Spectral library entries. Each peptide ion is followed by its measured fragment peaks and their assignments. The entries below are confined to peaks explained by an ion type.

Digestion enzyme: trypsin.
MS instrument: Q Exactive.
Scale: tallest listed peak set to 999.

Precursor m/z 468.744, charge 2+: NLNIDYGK
129.103 <471> (y_1-H2O)
130.086 <159> (y_1-NH3)
136.076 <301> (Imm-Y)
147.113 <236> (y_1)
186.124 <134> (y_2-H2O)
200.139 <999> (a_2)
204.134 <441> (y_2)
211.108 <138> (b_2-NH3)
228.134 <333> (b_2)
251.102 <53> (internal-DY-CO)
279.098 <30> (internal-DY)
325.150 <29> (b_3-NH3)
343.161 <159> (internal-NID)
367.197 <495> (y_3)
465.202 <29> (y_4-NH3)
482.227 <286> (y_4)
595.308 <60> (y_5)
692.328 <34> (y_6-NH3)
709.348 <123> (y_6)
Match confidence: 0.99